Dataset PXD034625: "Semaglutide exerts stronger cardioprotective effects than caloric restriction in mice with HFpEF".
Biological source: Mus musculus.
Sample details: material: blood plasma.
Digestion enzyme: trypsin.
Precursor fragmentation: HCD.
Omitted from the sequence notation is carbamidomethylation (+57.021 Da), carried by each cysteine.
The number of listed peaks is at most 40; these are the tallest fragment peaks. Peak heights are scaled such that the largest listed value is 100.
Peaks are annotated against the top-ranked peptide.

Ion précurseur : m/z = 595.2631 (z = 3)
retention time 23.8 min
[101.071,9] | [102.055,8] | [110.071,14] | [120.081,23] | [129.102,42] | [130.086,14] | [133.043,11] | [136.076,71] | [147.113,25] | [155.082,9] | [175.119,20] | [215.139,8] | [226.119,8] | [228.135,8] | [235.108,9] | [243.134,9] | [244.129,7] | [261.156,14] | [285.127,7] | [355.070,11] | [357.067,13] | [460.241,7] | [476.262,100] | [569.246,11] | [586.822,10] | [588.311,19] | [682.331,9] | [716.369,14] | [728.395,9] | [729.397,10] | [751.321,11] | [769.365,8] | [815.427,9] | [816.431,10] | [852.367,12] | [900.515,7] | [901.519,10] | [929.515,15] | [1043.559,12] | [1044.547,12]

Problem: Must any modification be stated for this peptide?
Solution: No, none to report.

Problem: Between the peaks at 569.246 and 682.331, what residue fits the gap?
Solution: Spacing 113.085 -> leucine or isoleucine (L/I), residue mass 113.084.

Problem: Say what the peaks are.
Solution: 110.07 immonium H | 120.08 immonium F | 133.04 immonium C(cam) | 136.08 immonium Y | 155.08 internal-PG | 175.12 y1 | 285.13 b5++ | 476.26 y4 | 569.25 b5 | 682.33 b6 | 751.32 y6 | 769.37 b7 | 852.37 y7

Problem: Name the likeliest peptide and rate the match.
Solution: PYNHGISYTCDPGFR 90%

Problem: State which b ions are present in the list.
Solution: b5, b6 and b7.